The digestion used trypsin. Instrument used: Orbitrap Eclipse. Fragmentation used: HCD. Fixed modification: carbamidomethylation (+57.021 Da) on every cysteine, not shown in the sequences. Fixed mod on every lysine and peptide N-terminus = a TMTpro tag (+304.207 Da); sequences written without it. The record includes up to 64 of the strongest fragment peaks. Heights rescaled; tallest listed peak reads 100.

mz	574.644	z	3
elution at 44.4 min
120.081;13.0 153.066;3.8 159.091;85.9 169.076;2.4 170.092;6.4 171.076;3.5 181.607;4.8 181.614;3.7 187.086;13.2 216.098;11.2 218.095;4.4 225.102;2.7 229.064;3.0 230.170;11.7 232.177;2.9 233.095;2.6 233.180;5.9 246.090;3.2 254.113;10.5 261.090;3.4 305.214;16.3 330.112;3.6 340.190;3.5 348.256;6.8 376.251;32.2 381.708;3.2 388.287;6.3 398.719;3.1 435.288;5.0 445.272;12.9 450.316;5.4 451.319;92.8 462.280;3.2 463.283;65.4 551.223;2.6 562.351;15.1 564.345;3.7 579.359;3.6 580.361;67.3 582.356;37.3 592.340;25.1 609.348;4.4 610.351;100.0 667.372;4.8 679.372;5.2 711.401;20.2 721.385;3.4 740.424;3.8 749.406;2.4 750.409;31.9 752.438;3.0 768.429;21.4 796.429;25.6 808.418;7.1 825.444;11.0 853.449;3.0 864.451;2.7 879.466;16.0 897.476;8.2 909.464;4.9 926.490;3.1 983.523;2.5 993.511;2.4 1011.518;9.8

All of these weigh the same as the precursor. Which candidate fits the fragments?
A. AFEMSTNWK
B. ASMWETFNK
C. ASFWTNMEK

Candidate C: ASFWTNMEK. The number of matched b and y ions is 2 for A, 3 for B and 11 for C.

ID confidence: 99%
Ion assignments: 120.081 is imm F, 159.091 is imm W, 216.098 is int. TN, 218.095 is int. NM-CO, 233.095 is int. ME-CO, 246.090 is int. NM, 261.090 is int. ME, 305.214 is whole tag, 348.256 is a1, 376.251 is b1, 435.288 is a2, 445.272 is b2-H2O, 451.319 is y1, 463.283 is b2, 562.351 is y2-H2O, 580.361 is y2, 582.356 is a3, 592.340 is b3-H2O, 610.351 is b3, 711.401 is y3, 796.429 is b4, 808.418 is y4-NH3, 825.444 is y4, 879.466 is b5-H2O, 897.476 is b5, 909.464 is y5-NH3, 926.490 is y5, 983.523 is a6, 993.511 is b6-H2O, 1011.518 is b6